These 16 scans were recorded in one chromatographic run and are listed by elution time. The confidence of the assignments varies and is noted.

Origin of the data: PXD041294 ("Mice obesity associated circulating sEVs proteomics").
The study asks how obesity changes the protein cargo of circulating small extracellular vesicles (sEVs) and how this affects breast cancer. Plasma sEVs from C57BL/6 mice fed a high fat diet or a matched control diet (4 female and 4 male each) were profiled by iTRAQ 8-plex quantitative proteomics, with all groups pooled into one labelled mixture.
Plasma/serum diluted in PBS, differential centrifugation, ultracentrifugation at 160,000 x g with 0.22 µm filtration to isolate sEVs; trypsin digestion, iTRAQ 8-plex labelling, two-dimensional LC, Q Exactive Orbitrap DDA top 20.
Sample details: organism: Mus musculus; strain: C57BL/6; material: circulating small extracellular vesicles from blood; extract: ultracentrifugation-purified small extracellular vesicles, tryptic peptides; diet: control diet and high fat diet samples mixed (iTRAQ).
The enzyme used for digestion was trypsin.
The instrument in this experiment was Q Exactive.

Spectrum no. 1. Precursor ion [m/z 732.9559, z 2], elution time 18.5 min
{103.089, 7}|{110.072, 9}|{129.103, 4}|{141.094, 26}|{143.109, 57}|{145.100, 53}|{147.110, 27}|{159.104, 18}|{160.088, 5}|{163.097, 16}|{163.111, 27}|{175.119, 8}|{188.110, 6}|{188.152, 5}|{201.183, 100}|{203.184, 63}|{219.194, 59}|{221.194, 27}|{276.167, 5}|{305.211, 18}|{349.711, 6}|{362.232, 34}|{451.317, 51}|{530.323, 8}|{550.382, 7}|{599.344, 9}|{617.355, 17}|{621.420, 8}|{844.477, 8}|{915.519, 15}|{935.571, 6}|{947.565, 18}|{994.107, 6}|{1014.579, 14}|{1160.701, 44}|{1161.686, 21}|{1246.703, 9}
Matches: {"(+304.21)-GPASVQAVK(+304.21)": "99%"}
Modified residues: an iTRAQ 8-plex tag on the N-terminus and an iTRAQ 8-plex tag on K9; Share of listed intensity explained: 24%; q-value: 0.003; Observed mass: 1463.897 Da
Explained peaks: 451.317 [y1] | 550.382 [y2] | 621.420 [y3] | 935.571 [y6] | 362.232 [b1] | 530.323 [b3] | 617.355 [b4] | 844.477 [b6] | 915.519 [b7] | 1014.579 [b8] | 599.344 [b4-H2O] | 305.211 [tag ion]

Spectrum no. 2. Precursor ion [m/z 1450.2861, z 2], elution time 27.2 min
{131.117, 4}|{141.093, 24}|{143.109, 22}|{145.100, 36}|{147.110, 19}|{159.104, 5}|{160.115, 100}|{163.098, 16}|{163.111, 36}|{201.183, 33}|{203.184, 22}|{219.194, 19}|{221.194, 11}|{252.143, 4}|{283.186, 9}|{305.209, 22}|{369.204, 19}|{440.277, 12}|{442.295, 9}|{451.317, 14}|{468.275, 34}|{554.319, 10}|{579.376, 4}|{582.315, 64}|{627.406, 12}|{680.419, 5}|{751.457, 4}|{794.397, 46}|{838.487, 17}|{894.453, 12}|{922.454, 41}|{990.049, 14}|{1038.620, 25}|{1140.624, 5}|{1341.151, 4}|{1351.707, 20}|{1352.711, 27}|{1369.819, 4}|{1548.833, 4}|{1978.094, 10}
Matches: {"(+304.21)-YNPDQPPK(+304.21)PGMIDSATQK(+304.21)": "99%"}
Modified residues: an iTRAQ 8-plex tag on the N-terminus, an iTRAQ 8-plex tag on K8 and an iTRAQ 8-plex tag on K18; Share of listed intensity explained: 45%; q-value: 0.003; Observed mass: 2898.558 Da
Explained peaks: 451.317 [y1] | 579.376 [y2] | 680.419 [y3] | 751.457 [y4] | 838.487 [y5] | 1351.707 [y10] | 1978.094 [y13] | 468.275 [b1] | 582.315 [b2] | 794.397 [b4] | 922.454 [b5] | 1548.833 [b8] | 440.277 [a1] | 554.319 [a2] | 894.453 [a5] | 627.406 [internal-PPK(+304.21)] | 305.209 [tag ion] | 1352.711 [y10 M+1]

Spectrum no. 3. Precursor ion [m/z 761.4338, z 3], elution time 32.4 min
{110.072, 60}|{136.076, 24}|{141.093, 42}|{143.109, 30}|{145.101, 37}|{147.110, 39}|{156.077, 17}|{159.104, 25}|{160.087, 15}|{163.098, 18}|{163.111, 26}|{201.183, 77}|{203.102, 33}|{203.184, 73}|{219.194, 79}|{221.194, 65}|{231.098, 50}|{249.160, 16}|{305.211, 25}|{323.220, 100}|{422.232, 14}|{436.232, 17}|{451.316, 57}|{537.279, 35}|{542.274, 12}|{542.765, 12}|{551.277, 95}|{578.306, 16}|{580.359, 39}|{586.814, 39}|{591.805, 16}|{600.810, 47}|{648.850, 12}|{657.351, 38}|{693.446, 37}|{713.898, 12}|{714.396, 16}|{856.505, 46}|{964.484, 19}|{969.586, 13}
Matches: {"(+304.21)-TEVNTN(+0.98)HVLIYIEK(+304.21)": "50%", "(+304.21)-TEVN(+0.98)TNHVLIYIEK(+304.21)": "45%"}
Observed mass: 2281.280 Da
Explained peaks for the leading candidate: 451.316 [y1] | 580.359 [y2] | 693.446 [y3] | 856.505 [y4] | 969.586 [y5] | 964.484 [b6] | 551.277 [b7++] | 600.810 [b8++] | 657.351 [b9++] | 713.898 [b10++] | 542.274 [b7-H2O++] | 542.765 [b7-NH3++] | 591.805 [b8-H2O++] | 110.072 [imm(H)] | 136.076 [imm(Y)] | 305.211 [tag ion] | 714.396 [b10++ M+1]

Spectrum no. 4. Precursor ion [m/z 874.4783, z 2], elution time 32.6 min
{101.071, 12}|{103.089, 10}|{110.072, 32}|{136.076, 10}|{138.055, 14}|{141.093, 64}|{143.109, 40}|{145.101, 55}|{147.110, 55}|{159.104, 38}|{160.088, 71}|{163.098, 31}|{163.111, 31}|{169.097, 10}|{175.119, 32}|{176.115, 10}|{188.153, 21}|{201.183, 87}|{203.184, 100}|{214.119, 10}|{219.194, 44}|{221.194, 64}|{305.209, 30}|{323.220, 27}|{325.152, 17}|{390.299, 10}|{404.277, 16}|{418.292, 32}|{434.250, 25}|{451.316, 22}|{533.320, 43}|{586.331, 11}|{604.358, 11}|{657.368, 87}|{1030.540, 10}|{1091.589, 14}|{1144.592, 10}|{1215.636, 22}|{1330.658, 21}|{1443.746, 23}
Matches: {"(+304.21)-IDASTAIDAPSNLR": "90%"}
Modified residues: an iTRAQ 8-plex tag on the N-terminus; Share of listed intensity explained: 23%; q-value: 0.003; Observed mass: 1746.942 Da
Explained peaks: 175.119 [y1] | 586.331 [y5] | 657.368 [y6] | 1144.592 [y11] | 1215.636 [y12] | 1330.658 [y13] | 418.292 [b1] | 533.320 [b2] | 604.358 [b3] | 1091.589 [b8] | 390.299 [a1]

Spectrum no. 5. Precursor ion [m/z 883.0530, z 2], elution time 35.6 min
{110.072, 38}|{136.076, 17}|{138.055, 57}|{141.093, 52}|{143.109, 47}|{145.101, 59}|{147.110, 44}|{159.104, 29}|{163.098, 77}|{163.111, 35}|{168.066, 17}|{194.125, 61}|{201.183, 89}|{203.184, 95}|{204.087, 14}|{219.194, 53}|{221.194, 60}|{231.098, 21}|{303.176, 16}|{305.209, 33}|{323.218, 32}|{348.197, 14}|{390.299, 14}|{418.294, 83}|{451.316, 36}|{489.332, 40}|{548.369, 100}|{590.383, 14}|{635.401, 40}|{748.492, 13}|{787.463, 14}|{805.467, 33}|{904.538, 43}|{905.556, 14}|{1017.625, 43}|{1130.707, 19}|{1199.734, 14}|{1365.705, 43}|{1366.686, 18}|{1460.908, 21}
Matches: {"(+304.21)-LATSQVLLSPK(+304.21)": "99%"}
Modified residues: an iTRAQ 8-plex tag on the N-terminus and an iTRAQ 8-plex tag on K11; Share of listed intensity explained: 34%; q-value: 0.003; Observed mass: 1764.091 Da
Explained peaks: 451.316 [y1] | 548.369 [y2] | 635.401 [y3] | 748.492 [y4] | 418.294 [b1] | 489.332 [b2] | 590.383 [b3] | 805.467 [b5] | 904.538 [b6] | 1017.625 [b7] | 1130.707 [b8] | 787.463 [b5-H2O] | 1199.734 [b9-H2O] | 390.299 [a1] | 305.209 [tag ion]

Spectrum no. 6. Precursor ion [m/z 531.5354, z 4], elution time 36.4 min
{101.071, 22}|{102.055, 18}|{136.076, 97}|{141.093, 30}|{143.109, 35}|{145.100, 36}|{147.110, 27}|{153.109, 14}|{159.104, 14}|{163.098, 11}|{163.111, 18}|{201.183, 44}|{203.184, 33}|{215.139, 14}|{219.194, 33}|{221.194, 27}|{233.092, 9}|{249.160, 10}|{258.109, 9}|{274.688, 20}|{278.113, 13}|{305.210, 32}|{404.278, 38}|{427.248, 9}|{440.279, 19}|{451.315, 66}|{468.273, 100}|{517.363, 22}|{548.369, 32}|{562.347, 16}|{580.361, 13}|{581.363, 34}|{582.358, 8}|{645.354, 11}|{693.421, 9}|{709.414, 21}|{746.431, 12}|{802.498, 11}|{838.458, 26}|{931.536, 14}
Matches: {"(+304.21)-YLQEIYNSN(+0.98)NQK(+304.21)": "40%", "(+304.21)-YLQEIYN(+0.98)SNNQK(+304.21)": "40%", "(+304.21)-YLQEIYNSNNQ(+0.98)K(+304.21)": "10%"}
Observed mass: 2122.112 Da
Explained peaks for the leading candidate: 451.315 [y1] | 693.421 [y3] | 468.273 [b1] | 581.363 [b2] | 709.414 [b3] | 838.458 [b4] | 562.347 [y2-NH3] | 440.279 [a1] | 101.071 [imm(Q)] | 102.055 [imm(E)] | 136.076 [imm(Y)] | 305.210 [tag ion]

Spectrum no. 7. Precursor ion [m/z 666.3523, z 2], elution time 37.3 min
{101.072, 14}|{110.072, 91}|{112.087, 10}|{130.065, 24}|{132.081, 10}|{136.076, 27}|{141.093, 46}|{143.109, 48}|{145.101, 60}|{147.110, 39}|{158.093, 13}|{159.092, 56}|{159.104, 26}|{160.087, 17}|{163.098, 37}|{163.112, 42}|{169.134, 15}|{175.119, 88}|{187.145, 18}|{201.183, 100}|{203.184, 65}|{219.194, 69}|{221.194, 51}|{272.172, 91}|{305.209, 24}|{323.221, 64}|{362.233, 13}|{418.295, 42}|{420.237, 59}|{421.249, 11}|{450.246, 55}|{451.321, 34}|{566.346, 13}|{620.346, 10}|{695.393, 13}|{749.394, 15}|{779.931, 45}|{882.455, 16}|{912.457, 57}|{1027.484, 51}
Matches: {"(+304.21)-N(+0.98)SLFDFQR": "90%"}
Modified residues: an iTRAQ 8-plex tag on the N-terminus and deamidation on N1; Share of listed intensity explained: 20%; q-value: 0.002; Observed mass: 1330.690 Da
Explained peaks: 175.119 [y1] | 450.246 [y3] | 912.457 [y7] | 420.237 [b1] | 620.346 [b3] | 882.455 [b5] | 158.093 [y1-NH3] | 101.072 [imm(Q)] | 112.087 [imm(R-NH3)]

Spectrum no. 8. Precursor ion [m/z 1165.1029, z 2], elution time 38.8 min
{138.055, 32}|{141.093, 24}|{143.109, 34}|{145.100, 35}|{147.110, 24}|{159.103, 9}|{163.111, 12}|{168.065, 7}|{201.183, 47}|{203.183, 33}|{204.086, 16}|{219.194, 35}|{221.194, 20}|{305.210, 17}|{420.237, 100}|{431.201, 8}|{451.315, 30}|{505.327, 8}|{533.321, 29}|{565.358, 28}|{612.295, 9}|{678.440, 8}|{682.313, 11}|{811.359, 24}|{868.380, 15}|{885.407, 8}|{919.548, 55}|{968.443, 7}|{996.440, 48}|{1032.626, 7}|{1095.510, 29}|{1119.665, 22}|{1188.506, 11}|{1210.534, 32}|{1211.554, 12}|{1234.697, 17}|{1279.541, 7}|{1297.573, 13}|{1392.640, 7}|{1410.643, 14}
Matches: {"[+304.2054]-DIC[+45.9877]EGQVN[+0.9840]SLPGSINK[+304.2054]": "90%"}
Observed mass: 2328.191 Da
Explained peaks: 451.315 [y1] | 565.358 [y2] | 678.440 [y3] | 919.548 [y6] | 1032.626 [y7] | 1119.665 [y8] | 1234.697 [y9] | 420.237 [b1] | 533.321 [b2] | 682.313 [b3] | 811.359 [b4] | 868.380 [b5] | 996.440 [b6] | 1095.510 [b7] | 1210.534 [b8] | 1297.573 [b9] | 1410.643 [b10] | 1279.541 [b9-H2O] | 1392.640 [b10-H2O] | 505.327 [a2] | 968.443 [a6] | 305.210 [tag ion]

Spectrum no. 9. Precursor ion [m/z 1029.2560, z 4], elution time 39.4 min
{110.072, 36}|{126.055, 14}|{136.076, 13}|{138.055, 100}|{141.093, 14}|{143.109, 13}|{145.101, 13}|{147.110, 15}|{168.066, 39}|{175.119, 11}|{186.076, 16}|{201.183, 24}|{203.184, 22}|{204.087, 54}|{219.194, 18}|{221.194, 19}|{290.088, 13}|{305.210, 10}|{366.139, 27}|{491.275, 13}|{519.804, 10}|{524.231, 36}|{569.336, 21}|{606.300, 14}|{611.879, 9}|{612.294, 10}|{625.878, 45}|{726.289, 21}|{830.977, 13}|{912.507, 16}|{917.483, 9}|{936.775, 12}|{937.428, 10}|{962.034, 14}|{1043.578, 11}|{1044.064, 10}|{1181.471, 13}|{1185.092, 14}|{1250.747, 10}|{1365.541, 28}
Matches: {"[+304.2054]-ADDK[+304.2054]VLPGQQYVYVLHANEPSPGEGDSN[+0.9840]C[+45.9877]VTR": "90%"}
Observed mass: 4112.995 Da
Explained peaks: 175.119 [y1] | 524.231 [y4] | 726.289 [y6] | 1181.471 [y11] | 1365.541 [y13] | 491.275 [b2] | 606.300 [b3] | 519.804 [b4++] | 569.336 [b5++] | 1250.747 [b6] | 625.878 [b6++] | 830.977 [b10++] | 912.507 [b11++] | 962.034 [b12++] | 1043.578 [b13++] | 110.072 [imm(H)] | 136.076 [imm(Y)] | 305.210 [tag ion]

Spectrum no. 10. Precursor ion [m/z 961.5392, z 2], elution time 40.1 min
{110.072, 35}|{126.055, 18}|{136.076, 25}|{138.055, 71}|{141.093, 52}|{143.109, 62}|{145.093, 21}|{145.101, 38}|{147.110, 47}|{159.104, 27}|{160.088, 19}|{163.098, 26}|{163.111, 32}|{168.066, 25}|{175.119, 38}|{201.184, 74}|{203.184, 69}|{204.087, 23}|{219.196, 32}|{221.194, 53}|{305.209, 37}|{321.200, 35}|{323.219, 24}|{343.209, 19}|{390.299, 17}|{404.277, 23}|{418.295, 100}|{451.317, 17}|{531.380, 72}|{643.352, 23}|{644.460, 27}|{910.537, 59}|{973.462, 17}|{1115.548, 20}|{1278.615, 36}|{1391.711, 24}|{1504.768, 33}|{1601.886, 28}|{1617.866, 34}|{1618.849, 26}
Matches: {"(+304.21)-LLIYAASNQ(+0.98)GSGVPAR": "55%", "(+304.21)-LLIYAASN(+0.98)QGSGVPAR": "35%"}
Observed mass: 1921.064 Da
Explained peaks for the leading candidate: 175.119 [y1] | 343.209 [y3] | 643.352 [y7] | 973.462 [y10] | 1115.548 [y12] | 1278.615 [y13] | 1391.711 [y14] | 1504.768 [y15] | 418.295 [b1] | 531.380 [b2] | 644.460 [b3] | 390.299 [a1] | 136.076 [imm(Y)]

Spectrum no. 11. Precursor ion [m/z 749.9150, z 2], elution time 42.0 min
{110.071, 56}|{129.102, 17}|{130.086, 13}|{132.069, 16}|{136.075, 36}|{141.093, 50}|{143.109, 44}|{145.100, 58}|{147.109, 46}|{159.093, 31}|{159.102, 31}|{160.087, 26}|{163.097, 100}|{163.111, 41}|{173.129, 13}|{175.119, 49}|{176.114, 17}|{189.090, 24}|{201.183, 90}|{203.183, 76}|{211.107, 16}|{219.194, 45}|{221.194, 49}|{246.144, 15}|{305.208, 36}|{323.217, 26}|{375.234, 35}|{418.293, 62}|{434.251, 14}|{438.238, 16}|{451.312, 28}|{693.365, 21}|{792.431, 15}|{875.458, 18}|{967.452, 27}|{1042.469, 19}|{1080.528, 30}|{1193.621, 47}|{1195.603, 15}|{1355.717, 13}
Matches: {"(+304.21)-LIASMTSDSLR as its M+1 isotope": "75%"}
Observed mass: 1497.815 Da (M+1 peak)
Explained peaks: 175.119 [y1] | 375.234 [y3] | 967.452 [y9] | 1080.528 [y10] | 418.293 [b1]

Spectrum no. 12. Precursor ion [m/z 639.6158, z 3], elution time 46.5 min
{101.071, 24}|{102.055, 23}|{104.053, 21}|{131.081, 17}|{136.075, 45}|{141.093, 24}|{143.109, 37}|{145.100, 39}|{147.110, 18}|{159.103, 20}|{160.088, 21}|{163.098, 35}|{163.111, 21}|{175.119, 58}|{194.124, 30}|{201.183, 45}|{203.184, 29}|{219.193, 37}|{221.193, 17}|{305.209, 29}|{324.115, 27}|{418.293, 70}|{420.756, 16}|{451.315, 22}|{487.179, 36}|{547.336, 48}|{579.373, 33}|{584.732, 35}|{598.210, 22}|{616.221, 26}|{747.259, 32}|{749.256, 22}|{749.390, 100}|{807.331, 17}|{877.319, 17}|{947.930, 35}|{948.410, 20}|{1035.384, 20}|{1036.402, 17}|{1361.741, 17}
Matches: no confident match
Observed mass: 1915.826 Da

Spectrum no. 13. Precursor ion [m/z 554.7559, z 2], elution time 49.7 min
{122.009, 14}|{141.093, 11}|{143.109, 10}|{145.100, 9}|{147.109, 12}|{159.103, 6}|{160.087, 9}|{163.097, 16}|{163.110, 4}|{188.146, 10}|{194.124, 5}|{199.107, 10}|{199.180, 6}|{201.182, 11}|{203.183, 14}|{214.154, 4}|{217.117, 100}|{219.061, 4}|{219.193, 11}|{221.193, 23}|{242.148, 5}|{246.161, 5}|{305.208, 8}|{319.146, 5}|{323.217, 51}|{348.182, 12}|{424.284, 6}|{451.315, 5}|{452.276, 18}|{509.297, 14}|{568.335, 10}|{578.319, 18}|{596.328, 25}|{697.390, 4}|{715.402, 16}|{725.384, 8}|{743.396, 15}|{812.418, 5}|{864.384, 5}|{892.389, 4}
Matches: {"[+304.2054]-FGSFC[+45.9877]PT": "80%"}
Observed mass: 1107.497 Da
Explained peaks: 217.117 [y2] | 452.276 [b1] | 509.297 [b2] | 596.328 [b3] | 743.396 [b4] | 892.389 [b5] | 199.107 [y2-H2O] | 578.319 [b3-H2O] | 725.384 [b4-H2O] | 424.284 [a1] | 568.335 [a3] | 715.402 [a4] | 305.208 [tag ion]

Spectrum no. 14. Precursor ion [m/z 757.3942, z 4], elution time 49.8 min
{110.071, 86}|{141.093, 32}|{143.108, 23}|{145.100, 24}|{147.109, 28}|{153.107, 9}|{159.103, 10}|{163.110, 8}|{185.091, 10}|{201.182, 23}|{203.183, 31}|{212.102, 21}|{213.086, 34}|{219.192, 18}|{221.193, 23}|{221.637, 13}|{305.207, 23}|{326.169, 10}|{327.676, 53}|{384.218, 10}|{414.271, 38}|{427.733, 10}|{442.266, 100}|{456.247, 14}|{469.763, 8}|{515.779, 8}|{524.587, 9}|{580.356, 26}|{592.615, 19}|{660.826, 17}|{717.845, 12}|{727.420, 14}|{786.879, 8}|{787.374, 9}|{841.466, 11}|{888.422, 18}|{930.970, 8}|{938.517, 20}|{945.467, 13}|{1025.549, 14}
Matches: {"(+304.21)-HPDLSGFFDNHFGLISPNFK(+304.21)E": "99%"}
Modified residues: an iTRAQ 8-plex tag on the N-terminus and an iTRAQ 8-plex tag on K20; Share of listed intensity explained: 68%; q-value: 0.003; Observed mass: 3025.548 Da
Explained peaks: 580.356 [y2] | 727.420 [y3] | 841.466 [y4] | 938.517 [y5] | 469.763 [y5++] | 1025.549 [y6] | 442.266 [b1] | 221.637 [b1++] | 327.676 [b3++] | 384.218 [b4++] | 427.733 [b5++] | 456.247 [b6++] | 660.826 [b9++] | 717.845 [b10++] | 524.587 [b11+++] | 888.422 [b13++] | 592.615 [b13+++] | 414.271 [a1] | 185.091 [internal-SP] | 212.102 [internal-PN] | 213.086 [internal-PD] | 326.169 [internal-PDL] | 110.071 [imm(H)] | 305.207 [tag ion]

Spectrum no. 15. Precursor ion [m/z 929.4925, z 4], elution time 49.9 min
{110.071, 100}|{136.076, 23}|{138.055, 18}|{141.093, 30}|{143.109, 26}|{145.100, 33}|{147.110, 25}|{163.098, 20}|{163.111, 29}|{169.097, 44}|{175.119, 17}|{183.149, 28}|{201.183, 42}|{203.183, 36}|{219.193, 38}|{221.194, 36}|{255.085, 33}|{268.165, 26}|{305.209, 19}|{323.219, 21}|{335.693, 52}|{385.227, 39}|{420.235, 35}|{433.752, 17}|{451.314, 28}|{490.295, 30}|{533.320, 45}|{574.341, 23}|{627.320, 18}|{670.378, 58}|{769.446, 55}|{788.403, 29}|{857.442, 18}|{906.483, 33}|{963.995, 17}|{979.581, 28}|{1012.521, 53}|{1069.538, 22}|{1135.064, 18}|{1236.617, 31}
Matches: {"(+304.21)-DLHVPIPAVAEMNPN(+0.98)VNVFVPPRDGFSGPAPR": "55%", "(+304.21)-DLHVPIPAVAEMNPNVN(+0.98)VFVPPRDGFSGPAPR": "30%"}
Observed mass: 3713.941 Da
Explained peaks for the leading candidate: 175.119 [y1] | 788.403 [y8] | 627.320 [y12++] | 906.483 [y17++] | 963.995 [y18++] | 1012.521 [y19++] | 1069.538 [y20++] | 1135.064 [y21++] | 420.235 [b1] | 533.320 [b2] | 670.378 [b3] | 335.693 [b3++] | 769.446 [b4] | 385.227 [b4++] | 433.752 [b5++] | 979.581 [b6] | 490.295 [b6++] | 574.341 [b8++] | 1236.617 [y12-NH3] | 169.097 [internal-PA] | 268.165 [internal-PAV] | 110.071 [imm(H)] | 305.209 [tag ion]

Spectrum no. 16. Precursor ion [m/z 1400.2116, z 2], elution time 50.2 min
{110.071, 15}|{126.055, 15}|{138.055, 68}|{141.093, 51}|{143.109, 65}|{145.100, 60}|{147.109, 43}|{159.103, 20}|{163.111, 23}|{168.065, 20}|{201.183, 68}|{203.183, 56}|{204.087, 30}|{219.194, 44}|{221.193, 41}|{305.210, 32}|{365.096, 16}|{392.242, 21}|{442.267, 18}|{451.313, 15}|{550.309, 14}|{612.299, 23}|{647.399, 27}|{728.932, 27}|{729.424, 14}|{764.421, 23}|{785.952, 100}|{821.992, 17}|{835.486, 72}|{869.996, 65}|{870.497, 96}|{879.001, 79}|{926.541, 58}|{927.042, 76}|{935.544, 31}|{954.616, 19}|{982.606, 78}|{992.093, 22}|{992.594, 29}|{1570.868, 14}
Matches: {"[+304.2054]-STGK[+304.2054]PTLYNVSLIMSDTGGTC[+45.9877]": "90%"}
Observed mass: 2798.409 Da
Explained peaks: 392.242 [b1] | 550.309 [b3] | 982.606 [b4] | 835.486 [b10++] | 879.001 [b11++] | 935.544 [b12++] | 992.093 [b13++] | 365.096 [y4-H2O] | 869.996 [b11-H2O++] | 870.497 [b11-NH3++] | 926.541 [b12-H2O++] | 954.616 [a4] | 305.210 [tag ion] | 927.042 [b12-H2O++ M+1] | 992.594 [b13++ M+1]